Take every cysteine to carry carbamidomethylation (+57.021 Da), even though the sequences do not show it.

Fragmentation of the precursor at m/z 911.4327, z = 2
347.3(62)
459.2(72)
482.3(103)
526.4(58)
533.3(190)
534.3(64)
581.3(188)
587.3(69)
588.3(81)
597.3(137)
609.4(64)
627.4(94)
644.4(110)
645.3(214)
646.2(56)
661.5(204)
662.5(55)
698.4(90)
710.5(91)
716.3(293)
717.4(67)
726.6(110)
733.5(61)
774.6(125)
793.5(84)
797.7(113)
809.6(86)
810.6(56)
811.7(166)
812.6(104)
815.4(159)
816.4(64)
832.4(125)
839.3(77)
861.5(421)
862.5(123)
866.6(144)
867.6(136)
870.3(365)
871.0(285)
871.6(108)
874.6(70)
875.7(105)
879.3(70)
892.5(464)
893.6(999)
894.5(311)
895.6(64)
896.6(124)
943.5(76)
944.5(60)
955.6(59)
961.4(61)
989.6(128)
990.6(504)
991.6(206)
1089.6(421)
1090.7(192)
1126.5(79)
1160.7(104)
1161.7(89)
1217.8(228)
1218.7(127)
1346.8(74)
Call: QAEM[Oxidation]EGAVQ[Deamidated]SIQGELSK
How sure: confident
Modifications: oxidation on M4 and deamidation on Q9; Elemental formula: C74H124N20O31S; Calculated mass: 1820.8462 Da; Bonds covered: 10 of 16; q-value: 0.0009; Organism: Homo sapiens; Measured neutral mass: 1820.851 Da; Stretches of unproven order: Q1-M4, G13-E14, L15-K17
Peak labels: {"347.3": "y3", "459.2": "b4-NH3", "533.3": "y5", "534.3": "y5 13C", "587.3": "b5-H2O", "588.3": "b5-NH3", "609.4": "y12 2+", "644.4": "y6-NH3 or b6-H2O", "645.3": "b6-NH3", "646.2": "b6-NH3 13C", "661.5": "y6", "662.5": "y6 13C", "716.3": "b7-NH3", "717.4": "b7-NH3 13C", "733.5": "b7", "774.6": "y7", "815.4": "b8-NH3", "816.4": "b8-NH3 13C", "832.4": "b8", "861.5": "y8", "862.5": "y8 13C", "943.5": "b9-H2O", "961.4": "b9", "990.6": "y9", "991.6": "y9 13C", "1089.6": "y10", "1090.7": "y10 13C", "1160.7": "y11", "1161.7": "y11 13C", "1217.8": "y12", "1218.7": "y12 13C", "1346.8": "y13"}

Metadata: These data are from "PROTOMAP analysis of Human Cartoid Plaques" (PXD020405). The sample was prepared from Homo sapiens. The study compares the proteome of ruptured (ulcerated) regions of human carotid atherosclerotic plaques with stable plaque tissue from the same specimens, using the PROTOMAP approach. Conditions of this sample: material: carotid atherosclerotic plaque tissue; clinical group: carotid atherosclerosis; method: SDS-PAGE in-gel tryptic digest, label-free LC-MS/MS; fraction: gel band 10. Protein cleavage by trypsin. Fragmentation was carried out by CID. Low-resolution MS/MS; allow 0.5 m/z on fragment masses.